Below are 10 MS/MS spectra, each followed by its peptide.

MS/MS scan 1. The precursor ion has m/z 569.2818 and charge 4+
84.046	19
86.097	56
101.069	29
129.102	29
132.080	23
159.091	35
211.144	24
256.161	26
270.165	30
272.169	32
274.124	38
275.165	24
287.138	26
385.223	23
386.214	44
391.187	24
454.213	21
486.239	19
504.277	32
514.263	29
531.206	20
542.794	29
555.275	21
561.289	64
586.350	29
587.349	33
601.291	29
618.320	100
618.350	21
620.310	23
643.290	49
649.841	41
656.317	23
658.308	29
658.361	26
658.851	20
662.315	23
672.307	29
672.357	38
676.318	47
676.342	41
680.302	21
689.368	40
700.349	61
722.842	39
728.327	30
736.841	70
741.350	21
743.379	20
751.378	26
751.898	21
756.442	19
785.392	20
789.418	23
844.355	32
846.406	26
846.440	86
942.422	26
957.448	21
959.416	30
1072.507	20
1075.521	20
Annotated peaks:
* 504.277 = y4
* 618.320 = y5 +N
* 689.368 = y6 +A
* 658.361 = y11^2+
* 751.378 = y12^2+ +W
* 274.124 = b2 +LC(cam)
* 959.416 = b7
* 1072.507 = b8 +L
* 672.307 = b10^2+ +RD
* 736.841 = b11^2+ +E
* 129.102 = y1-18
* 385.223 = y3-18
* 601.291 = y5-17
* 649.841 = y11-17^2+
* 728.327 = b11-17^2+
* 287.138 = int. ANT
* 514.263 = int. LRDE
* 84.046 = Imm-E-18
* 86.097 = Imm-L/I
* 159.091 = Imm-W
Candidate: LC(cam)QENQWLRDELANTQQK
ID confidence: very strong

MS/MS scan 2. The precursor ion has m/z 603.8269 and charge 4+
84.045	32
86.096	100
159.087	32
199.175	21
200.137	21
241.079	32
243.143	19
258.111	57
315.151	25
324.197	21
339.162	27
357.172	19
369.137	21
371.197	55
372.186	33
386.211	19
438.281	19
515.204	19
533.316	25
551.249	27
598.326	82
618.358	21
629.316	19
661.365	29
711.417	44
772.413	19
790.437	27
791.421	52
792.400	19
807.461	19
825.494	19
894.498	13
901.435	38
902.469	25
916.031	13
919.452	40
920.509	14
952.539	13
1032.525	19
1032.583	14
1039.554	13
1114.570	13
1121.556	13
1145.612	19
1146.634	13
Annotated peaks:
* 533.316 = y4
* 661.365 = y5 +Q
* 919.452 = y7 +EE
* 1032.525 = y8 +L
* 1145.612 = y9 +L
* 371.197 = b3 +LQE
* 598.326 = b5 +IN
* 711.417 = b6 +I
* 772.413 = y6-18
* 901.435 = y7-18
* 629.316 = y10-17^2+
* 807.461 = b7-17
* 258.111 = int. QE
* 84.045 = Imm-E-18
* 86.096 = Imm-L/I
Candidate: LQEINILWQELLEEQC(cam)LLK
ID confidence: strong

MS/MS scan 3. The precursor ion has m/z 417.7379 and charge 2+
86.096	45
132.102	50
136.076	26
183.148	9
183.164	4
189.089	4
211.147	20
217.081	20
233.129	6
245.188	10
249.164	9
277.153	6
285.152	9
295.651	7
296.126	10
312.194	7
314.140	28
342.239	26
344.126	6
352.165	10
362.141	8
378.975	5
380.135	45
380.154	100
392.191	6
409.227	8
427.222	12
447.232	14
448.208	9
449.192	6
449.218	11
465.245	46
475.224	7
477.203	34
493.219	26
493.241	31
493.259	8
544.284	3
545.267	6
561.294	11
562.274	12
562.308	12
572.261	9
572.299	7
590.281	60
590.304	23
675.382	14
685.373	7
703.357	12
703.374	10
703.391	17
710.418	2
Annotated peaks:
* 132.102 = y1 +I
* 245.188 = y2 +I
* 189.089 = b2 +TS
* 590.281 = b6
* 703.357 = b7 +I
* 572.261 = b6-18
* 409.227 = parent-17^2+
* 86.096 = Imm-L/I
Candidate: TSSNVTII
ID confidence: strong

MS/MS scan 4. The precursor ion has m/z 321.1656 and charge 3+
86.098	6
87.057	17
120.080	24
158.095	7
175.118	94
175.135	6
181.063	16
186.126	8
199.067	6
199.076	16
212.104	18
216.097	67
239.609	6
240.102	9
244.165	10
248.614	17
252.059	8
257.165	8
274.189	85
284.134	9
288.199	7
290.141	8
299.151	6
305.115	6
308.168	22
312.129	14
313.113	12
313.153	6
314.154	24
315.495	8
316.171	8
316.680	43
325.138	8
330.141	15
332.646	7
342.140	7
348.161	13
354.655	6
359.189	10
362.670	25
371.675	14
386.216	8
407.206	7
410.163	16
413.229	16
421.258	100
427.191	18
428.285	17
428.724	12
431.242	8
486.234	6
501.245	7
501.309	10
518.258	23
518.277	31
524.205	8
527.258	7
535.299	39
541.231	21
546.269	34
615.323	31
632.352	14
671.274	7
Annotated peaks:
* 175.118 = y1 +R
* 274.189 = y2 +V
* 421.258 = y3 +F
* 535.299 = y4 +N
* 632.352 = y5 +P
* 316.680 = y5^2+
* 216.097 = b2 +NT
* 330.141 = b3 +N
* 427.191 = b4 +P
* 541.231 = b5 +N
* 158.095 = y1-17
* 257.165 = y2-17
* 518.277 = y4-17
* 615.323 = y5-17
* 308.168 = y5-17^2+
* 312.129 = b3-18
* 313.113 = b3-17
* 410.163 = b4-17
* 524.205 = b5-17
* 671.274 = b6-17
* 87.057 = a1
* 315.495 = parent-17^3+
* 212.104 = int. NP
* 313.153 = int. TNP
* 120.080 = Imm-F
Candidate: NTNPNFVR
ID confidence: very strong

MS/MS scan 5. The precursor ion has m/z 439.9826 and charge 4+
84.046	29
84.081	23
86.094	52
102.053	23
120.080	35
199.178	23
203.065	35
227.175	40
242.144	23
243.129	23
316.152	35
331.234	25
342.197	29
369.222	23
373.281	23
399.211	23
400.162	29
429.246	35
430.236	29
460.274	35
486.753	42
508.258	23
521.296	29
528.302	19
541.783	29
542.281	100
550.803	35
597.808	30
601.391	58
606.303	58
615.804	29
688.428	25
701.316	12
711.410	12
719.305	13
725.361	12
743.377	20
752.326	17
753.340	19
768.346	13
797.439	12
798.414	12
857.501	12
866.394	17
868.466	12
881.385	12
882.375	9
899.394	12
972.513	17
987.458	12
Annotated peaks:
* 331.234 = y3 +IAK
* 460.274 = y4 +E
* 429.246 = y7^2+ +FHL
* 972.513 = y8 +D
* 486.753 = y8^2+
* 227.175 = b2 +LL
* 342.197 = b3 +D
* 528.302 = b5 +SV
* 541.783 = y9-18^2+
* 542.281 = y9-17^2+
* 606.303 = y10-18^2+
* 199.178 = a2
* 203.065 = int. DS
* 400.162 = int. DFH
* 84.046 = Imm-E-18
* 84.081 = Imm-K-17
* 86.094 = Imm-L/I
* 120.080 = Imm-F
Candidate: LLDSVEQDFHLEIAK
ID confidence: very strong

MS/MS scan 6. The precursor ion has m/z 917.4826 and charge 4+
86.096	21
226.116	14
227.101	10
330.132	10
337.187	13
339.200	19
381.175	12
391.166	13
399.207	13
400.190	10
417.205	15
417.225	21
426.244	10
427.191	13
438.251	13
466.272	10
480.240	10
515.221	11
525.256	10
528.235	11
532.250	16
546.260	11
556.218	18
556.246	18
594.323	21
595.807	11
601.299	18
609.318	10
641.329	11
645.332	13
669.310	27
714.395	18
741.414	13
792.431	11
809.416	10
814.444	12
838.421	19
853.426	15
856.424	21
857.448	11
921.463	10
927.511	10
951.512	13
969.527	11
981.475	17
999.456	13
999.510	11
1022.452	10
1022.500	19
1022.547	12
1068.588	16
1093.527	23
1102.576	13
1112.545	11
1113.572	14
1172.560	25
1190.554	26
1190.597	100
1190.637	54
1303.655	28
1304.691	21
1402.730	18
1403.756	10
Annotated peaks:
* 417.225 = y3 +QNR
* 532.250 = y4 +D
* 645.332 = y5 +L
* 1022.500 = y8 +TEF
* 1093.527 = y9 +A
* 1190.597 = y10 +P
* 1303.655 = y11 +L
* 1402.730 = y12 +V
* 999.456 = b10
* 1112.545 = b11 +L
* 399.207 = y3-18
* 400.190 = y3-17
* 515.221 = y4-17
* 1172.560 = y10-18
* 226.116 = b3-18
* 330.132 = int. EAE
* 546.260 = int. PATEF
* 594.323 = int. PGTPIQ
* 601.299 = int. PIQFD
* 669.310 = int. PEAEEL
* 86.096 = Imm-L/I
Candidate: ATASLPEAEELIAPGTPIQFDIVLPATEFLDQNR
ID confidence: strong

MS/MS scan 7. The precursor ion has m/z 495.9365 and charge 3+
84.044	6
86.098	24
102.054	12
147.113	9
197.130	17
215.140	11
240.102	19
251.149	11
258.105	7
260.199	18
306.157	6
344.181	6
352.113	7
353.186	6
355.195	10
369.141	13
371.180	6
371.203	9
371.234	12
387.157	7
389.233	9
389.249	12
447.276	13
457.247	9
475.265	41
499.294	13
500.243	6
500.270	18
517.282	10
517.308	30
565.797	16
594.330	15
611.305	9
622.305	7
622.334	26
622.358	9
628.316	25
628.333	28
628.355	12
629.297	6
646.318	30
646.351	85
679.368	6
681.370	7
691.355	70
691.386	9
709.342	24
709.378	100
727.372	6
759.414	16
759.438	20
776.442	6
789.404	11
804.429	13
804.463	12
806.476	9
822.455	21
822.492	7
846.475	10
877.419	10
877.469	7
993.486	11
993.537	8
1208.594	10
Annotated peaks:
* 147.113 = y1 +K
* 260.199 = y2 +I
* 389.233 = y3 +E
* 517.308 = y4 +Q
* 646.351 = y5 +E
* 759.414 = y6 +I
* 993.537 = y8 +FS
* 565.797 = y9^2+ +H
* 622.334 = y10^2+ +L
* 727.372 = b6
* 371.234 = y3-18
* 499.294 = y4-18
* 500.270 = y4-17
* 628.333 = y5-18
* 475.265 = b4-18
* 709.378 = b6-18
* 822.455 = b7-18
* 1208.594 = b10-18
* 102.054 = a1
* 215.140 = a2
* 251.149 = int. LH
* 84.044 = Imm-E-18
* 86.098 = Imm-L/I
Candidate: ELLHFSIEQEIK
ID confidence: very strong

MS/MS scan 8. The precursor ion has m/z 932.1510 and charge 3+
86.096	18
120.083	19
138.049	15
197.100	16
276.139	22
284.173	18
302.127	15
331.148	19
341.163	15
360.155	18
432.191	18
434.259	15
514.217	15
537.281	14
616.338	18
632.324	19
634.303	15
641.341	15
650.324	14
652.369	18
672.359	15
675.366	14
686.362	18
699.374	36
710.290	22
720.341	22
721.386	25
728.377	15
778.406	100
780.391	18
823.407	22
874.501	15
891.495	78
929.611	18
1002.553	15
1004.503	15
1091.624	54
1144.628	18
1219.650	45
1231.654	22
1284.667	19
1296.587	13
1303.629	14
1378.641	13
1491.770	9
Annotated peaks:
* 434.259 = y4
* 650.324 = y6 +SE
* 721.386 = y7 +A
* 778.406 = y8 +G
* 891.495 = y9 +L
* 1219.650 = y12 +QSL
* 616.338 = b6
* 1144.628 = b11
* 1231.654 = b12 +S
* 632.324 = y6-18
* 686.362 = b7-17
* 1284.667 = b13-18
* 432.191 = int. LSAC(cam)
* 86.096 = Imm-L/I
* 120.083 = Imm-F
Candidate: AVFQGLSQEALSAC(cam)IQSLLGASESISK
ID confidence: strong

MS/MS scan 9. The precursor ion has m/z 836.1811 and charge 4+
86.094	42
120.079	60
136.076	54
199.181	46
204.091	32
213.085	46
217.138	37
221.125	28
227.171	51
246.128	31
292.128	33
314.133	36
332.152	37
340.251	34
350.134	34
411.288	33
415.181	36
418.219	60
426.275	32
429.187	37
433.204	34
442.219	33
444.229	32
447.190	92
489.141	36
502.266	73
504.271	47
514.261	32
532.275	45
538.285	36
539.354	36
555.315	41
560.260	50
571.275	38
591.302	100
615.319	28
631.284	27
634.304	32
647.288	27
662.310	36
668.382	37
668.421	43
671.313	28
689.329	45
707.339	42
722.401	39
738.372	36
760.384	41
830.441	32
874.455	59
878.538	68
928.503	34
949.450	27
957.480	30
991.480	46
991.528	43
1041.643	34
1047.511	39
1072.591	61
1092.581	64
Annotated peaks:
* 504.271 = y4
* 591.302 = y5 +S
* 738.372 = y6 +F
* 418.219 = y7^2+ +P
* 991.528 = y9 +GV
* 1092.581 = y10 +T
* 539.354 = b5
* 878.538 = b8 +EPL
* 199.181 = a2
* 350.134 = int. FSD
* 426.275 = int. LIAQ
* 447.190 = int. PFSD
* 502.266 = int. PLYQ
* 120.079 = Imm-F
* 136.076 = Imm-Y
Candidate: LLIAQEPLYQC(cam)LVTTETFETGVPFSDLEK
ID confidence: strong

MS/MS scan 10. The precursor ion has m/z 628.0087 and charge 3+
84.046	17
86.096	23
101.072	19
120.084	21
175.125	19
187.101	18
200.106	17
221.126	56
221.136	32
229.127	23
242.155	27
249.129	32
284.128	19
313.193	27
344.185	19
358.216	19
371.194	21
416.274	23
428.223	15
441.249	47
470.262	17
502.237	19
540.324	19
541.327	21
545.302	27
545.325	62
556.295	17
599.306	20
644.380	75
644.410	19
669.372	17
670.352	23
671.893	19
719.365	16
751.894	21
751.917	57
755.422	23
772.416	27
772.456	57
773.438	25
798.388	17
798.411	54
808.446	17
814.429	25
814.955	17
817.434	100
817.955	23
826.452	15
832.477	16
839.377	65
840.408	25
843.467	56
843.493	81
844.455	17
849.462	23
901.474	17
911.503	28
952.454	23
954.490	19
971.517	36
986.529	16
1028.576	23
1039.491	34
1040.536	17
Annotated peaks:
* 545.302 = y4
* 644.380 = y5 +V
* 772.416 = y6 +Q
* 843.467 = y7 +A
* 971.517 = y8 +Q
* 441.249 = b4
* 540.324 = b5 +V
* 798.388 = b7 +EE
* 826.452 = y7-17
* 954.490 = y8-17
* 86.096 = Imm-L/I
* 101.072 = Imm-Q
Candidate: LQAQVEELQAQVEQLR
ID confidence: very strong

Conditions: The sample analysed here came from Homo sapiens. Raw data were re-searched with three search engines and a combined score under target-decoy FDR control. Runs are repeated analyses of the same fibroblast line, with no experimental groups. Human dermal fibroblast proteome digested, analysed without prefractionation on a two-meter-long monolithic silica C18 capillary column coupled to a TripleTOF 5600; searched with ProteinPilot, X!Tandem and Comet at 1% FDR. The protease here was trypsin. Measured on TripleTOF 5600.